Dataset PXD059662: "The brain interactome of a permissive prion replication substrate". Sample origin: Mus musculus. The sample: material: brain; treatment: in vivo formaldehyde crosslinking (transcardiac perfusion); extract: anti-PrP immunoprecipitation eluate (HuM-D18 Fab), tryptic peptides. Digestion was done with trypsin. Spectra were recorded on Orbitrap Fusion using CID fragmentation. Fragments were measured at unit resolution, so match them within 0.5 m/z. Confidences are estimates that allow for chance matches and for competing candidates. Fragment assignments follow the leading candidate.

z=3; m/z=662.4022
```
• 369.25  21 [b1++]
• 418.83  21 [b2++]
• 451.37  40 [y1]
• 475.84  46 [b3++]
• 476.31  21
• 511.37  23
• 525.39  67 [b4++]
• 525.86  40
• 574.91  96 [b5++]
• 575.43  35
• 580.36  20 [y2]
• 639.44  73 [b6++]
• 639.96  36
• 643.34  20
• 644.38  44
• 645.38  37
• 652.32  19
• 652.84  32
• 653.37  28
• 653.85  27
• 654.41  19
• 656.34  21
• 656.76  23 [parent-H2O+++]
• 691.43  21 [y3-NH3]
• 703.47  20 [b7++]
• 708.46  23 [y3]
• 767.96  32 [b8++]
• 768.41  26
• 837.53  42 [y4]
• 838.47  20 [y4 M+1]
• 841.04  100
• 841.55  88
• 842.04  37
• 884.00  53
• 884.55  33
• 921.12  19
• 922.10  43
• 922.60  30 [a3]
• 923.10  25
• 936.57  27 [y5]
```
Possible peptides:
1) (itraq8)-K(itraq8)VNVVEQEK(itraq8), secure
PTMs: an iTRAQ 8-plex tag on the N-terminus, an iTRAQ 8-plex tag on K1 and an iTRAQ 8-plex tag on K9
Calculated mass: 1984.2085 Da
Mass error: -11.9 ppm
Matched intensity: 43%
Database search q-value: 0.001
Observed mass: 1984.185 Da
Order not shown by the fragments: none